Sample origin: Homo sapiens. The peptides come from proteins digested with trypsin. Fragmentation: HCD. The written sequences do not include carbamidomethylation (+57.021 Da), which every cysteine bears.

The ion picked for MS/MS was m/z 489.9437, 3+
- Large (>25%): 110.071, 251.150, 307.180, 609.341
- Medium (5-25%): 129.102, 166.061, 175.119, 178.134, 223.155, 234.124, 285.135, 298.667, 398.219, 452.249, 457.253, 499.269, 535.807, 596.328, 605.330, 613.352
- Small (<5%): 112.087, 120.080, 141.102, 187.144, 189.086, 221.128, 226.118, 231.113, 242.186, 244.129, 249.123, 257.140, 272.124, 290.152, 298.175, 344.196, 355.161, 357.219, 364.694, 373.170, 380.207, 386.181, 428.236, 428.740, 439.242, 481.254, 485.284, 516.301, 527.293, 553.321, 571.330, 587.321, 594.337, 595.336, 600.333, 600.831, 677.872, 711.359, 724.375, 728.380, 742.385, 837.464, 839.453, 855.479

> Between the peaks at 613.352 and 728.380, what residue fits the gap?
The spacing of 115.028 matches aspartate (D), whose residue mass is 115.027.

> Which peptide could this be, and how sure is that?
LHFTIKDPANRR [confident, 99%]

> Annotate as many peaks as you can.
307.180 (y5^2), 251.150 (b2), 609.341 (y10^2), 110.071 (immonium H), 613.352 (y5), 175.119 (y1), 535.807 (y9^2), 223.155 (a2), 298.667 (y5-17^2), 596.328 (y5-17), 285.135 (int(HF)), 452.249 (y11^3), 398.219 (b3), 499.269 (b4), 600.831 (y10-17^2), 439.242 (int(PANR)), 257.140 (int(HF-28)), 600.333 (y10-18^2), 249.123 (int(FT)), 428.740 (y7^2), 485.284 (y8^2), 244.129 (int(KD)), 481.254 (b4-18), 711.359 (y6-17), 221.128 (int(FT-28)), 112.087 (immonium R-17), 120.080 (immonium F), 242.186 (int(IK)), 231.113 (int(FT-18)), 839.453 (y7-17), 527.293 (y9-17^2), 386.181 (int(HFT)), 837.464 (b7-18), 855.479 (b7), 728.380 (y6), 677.872 (y11^2), 516.301 (y4), 380.207 (b3-18), 428.236 (b7^2), 594.337 (b5-18), 364.694 (y6^2)